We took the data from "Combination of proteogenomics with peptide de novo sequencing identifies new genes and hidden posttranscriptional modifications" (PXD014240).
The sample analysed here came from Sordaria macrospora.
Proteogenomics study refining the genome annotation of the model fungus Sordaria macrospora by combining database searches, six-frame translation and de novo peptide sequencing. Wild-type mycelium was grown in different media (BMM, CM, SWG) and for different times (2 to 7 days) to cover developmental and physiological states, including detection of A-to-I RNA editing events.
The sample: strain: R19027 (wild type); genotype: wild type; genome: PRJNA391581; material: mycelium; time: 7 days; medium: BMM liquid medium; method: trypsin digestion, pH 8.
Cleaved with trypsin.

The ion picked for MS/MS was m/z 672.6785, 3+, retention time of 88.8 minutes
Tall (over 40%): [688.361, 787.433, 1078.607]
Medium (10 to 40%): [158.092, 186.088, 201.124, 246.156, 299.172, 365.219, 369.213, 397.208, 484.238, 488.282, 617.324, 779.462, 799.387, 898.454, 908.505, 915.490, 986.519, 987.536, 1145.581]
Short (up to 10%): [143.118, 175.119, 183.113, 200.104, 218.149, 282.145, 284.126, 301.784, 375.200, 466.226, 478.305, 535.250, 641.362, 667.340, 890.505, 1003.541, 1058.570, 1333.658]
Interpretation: (-17.03)-QTALSSLSTSAAQVAELEAR
Posterior probability: 0.99
PTMs: cyclisation to pyroglutamate on the N-terminus | Bonds covered: 12 of 19
Assignments: [(158.092, "y1-NH3"), (175.119, "y1"), (183.113, "int LS-H2O"), (200.104, "int AQ"), (201.124, "int LS"), (246.156, "y2"), (284.126, "b3"), (369.213, "a4"), (375.200, "y3"), (397.208, "b4"), (466.226, "b5-H2O"), (484.238, "b5"), (488.282, "y4"), (617.324, "y5"), (688.361, "y6"), (787.433, "y7"), (898.454, "y8-NH3"), (915.490, "y8"), (986.519, "y9")]
Likely co-fragmented peptide: NAIITGAAGGIGLETSILFAK, charge 3, m/z 673.05; its peaks: b2 186.088, y2 218.149, b3 299.172, y3 365.219, y4 478.305, b7 641.362, y7 779.462, y8 908.505, y10 1078.607